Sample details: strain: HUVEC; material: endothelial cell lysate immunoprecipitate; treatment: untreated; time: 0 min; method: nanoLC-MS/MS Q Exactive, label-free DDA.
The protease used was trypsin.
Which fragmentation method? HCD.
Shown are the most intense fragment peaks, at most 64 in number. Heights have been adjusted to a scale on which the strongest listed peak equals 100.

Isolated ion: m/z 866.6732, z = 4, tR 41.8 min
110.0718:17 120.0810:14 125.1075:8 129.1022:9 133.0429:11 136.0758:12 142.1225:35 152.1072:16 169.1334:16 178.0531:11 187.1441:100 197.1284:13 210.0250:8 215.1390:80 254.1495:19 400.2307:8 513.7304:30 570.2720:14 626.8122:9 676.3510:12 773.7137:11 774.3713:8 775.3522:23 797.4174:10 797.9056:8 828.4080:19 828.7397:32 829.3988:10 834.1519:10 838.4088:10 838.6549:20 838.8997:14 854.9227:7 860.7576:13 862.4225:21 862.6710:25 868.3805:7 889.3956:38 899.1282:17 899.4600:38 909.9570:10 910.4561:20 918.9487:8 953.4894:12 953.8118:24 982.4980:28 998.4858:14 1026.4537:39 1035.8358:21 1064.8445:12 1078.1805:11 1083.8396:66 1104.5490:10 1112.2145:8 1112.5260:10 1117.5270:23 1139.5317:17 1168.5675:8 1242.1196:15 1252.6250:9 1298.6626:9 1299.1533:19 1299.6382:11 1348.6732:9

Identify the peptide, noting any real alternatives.
- LTGSC[Carbamidomethyl]SYVLFQNKEQDLEVILHNGAC[Carbamidomethyl]SPGAR: confident, 99%

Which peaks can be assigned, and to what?
187.1441 a2, 215.1390 b2, 1083.8396 y29^3, 1026.4537 y10, 899.4600 y24^3 isotope, 889.3956 y9, 828.7397 y22^3 isotope, 513.7304 y10^2, 982.4980 y26^3, 862.6710 precursor-NH3^4 isotope, 775.3522 y8, 1117.5270 y30^3, 1035.8358 y27^3, 862.4225 precursor-NH3^4, 838.6549 y30^4 isotope, 910.4561 y17-NH3^2, 1299.1533 y23^2 isotope, 254.1495 b3-H2O, 828.4080 y22^3, 1139.5317 y11, 899.1282 y24^3, 110.0718 imm H, 1242.1196 y22^2, 570.2720 y11^2, 120.0810 imm F, 838.8997 y30^4 2nd isotope, 197.1284 b2-H2O, 1064.8445 y28^3, 953.4894 y25^3, 136.0758 imm Y, 676.3510 y13^2, 133.0429 imm C(cam), 797.4174 y15^2, 1104.5490 y20^2, 838.4088 y30^4, 909.9570 y17-H2O^2, 1298.6626 y23^2, 626.8122 y12^2, 1252.6250 y12, 400.2307 y4, 918.9487 y17^2, 1168.5675 y21^2, 868.3805 b8, 854.9227 y16^2